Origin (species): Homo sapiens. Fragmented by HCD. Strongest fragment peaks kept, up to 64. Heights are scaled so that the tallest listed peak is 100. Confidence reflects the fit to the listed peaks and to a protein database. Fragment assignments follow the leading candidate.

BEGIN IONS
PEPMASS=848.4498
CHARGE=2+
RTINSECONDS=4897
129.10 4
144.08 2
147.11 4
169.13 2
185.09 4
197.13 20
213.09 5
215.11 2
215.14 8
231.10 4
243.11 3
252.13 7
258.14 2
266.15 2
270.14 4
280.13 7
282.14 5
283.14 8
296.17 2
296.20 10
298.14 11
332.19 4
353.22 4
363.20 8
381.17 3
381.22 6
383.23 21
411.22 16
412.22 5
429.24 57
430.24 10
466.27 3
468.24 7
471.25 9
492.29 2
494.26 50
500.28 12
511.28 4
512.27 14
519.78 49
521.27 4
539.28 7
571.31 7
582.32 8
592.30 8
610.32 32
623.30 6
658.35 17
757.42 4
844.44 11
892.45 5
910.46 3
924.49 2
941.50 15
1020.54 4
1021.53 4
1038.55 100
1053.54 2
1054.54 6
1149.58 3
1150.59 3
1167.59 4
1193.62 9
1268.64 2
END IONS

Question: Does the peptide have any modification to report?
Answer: Yes, namely deamidation on Q6.

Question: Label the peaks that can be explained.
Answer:
* 147.11 = y1 +K
* 332.19 = y3 +GQ
* 429.24 = y4 +P
* 500.28 = y5 +A
* 571.31 = y6 +A
* 757.42 = y8 +VS
* 844.44 = y9 +S
* 941.50 = y10 +P
* 471.25 = y10^2
* 519.78 = y11^2 +P
* 1167.59 = y12 +Q[+0.9840]
* 1268.64 = y13 +T
* 658.35 = b6
* 1038.55 = b10
* 129.10 = y1-H2O
* 258.14 = y2-NH3
* 412.22 = y4-NH3
* 1149.58 = y12-H2O
* 298.14 = b3-NH3
* 411.22 = b4-NH3
* 511.28 = b5-H2O
* 512.27 = b5-NH3
* 1020.54 = b10-H2O
* 185.09 = int(PS)
* 197.13 = int(LT-H2O)
* 213.09 = int(TQ[+0.9840]-H2O)
* 215.14 = int(LT)
* 231.10 = int(TQ[+0.9840])
* 282.14 = int(PPS)
* 283.14 = int(PGQ)
* 468.24 = int(PPSVS)
* 539.28 = int(PPSVSA)
* 1150.59 = y12-H2O iso1

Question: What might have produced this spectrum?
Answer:
#1 QSVLTQ[+0.9840]PPSVSAAPGQK - high